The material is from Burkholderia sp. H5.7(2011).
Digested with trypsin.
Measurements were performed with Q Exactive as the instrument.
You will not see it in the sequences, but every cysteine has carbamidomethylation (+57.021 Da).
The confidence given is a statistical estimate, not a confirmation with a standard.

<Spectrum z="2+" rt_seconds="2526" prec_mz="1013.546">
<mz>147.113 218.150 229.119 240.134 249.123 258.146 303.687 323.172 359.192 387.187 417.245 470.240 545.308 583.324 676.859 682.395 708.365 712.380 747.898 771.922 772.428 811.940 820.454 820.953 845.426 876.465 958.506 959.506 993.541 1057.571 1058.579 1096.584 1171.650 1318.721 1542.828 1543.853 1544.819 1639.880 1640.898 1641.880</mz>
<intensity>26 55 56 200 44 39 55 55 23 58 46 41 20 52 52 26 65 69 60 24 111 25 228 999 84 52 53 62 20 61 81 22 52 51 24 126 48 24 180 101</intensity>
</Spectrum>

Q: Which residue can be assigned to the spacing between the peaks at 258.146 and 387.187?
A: The residue mass of glutamate (E) is 129.043, which matches the gap of 129.041.

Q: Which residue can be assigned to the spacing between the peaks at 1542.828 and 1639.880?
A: The separation is 97.052, consistent with proline (P) at residue mass 97.053.

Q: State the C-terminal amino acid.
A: Residue: lysine (K).

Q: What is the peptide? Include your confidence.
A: {"ASVEPPQFIVLHYQGAAAK": "very strong"}

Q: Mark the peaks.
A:
147.113  y1
218.150  y2
417.245  y5
545.308  y6
708.365  y7
845.426  y8
958.506  y9
1057.571  y10
1542.828  y14
771.922  y14++
1639.880  y15
820.454  y15++
258.146  b3
387.187  b4
1318.721  b12
811.940  y15-NH3++
876.465  y16-NH3++
240.134  b3-H2O
359.192  a4
323.172  internal PPQ
470.240  internal PPQF
583.324  internal PPQFI
682.395  internal PPQFIV
959.506  y9 13C